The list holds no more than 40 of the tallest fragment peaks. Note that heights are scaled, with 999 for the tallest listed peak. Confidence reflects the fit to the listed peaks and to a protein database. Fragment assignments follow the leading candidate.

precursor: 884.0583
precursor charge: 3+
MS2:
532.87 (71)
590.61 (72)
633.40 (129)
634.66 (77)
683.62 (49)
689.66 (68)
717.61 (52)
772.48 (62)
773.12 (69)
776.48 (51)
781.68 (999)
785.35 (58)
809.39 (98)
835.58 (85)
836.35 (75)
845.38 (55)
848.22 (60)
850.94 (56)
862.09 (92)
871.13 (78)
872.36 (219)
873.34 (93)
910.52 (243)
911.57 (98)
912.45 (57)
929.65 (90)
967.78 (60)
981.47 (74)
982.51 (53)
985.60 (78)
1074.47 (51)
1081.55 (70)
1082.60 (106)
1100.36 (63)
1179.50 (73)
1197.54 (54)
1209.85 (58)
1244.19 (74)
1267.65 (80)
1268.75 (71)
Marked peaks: 809.39 y7; 910.52 y8; 981.47 y9; 1082.60 y10; 1197.54 y11; 850.94 y15(2+); 1081.55 b9; 1267.65 b11; 835.58 b14(2+); 871.13 b15(2+); 985.60 b17(2+); 862.09 b15-18(2+); 911.57 y8 iso1; 982.51 y9 iso1; 1268.75 b11 iso1
ID: DVVEKYDTMGEWDTATQNDGTFK
Assignment confidence: 0.90
Other possibilities: none close
PTMs: none
Calculated mass: 2649.1541 Da
Intensity explained: 32%
Backbone bonds with an ion: 9 of 22
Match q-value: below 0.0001

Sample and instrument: Species in the dataset: Bathymodiolus thermophilus and Bathymodiolus azoricus. Recorded for this sample: material: gill tissue. Digestion enzyme: trypsin. The fragment scans are low resolution (about ±0.5 m/z).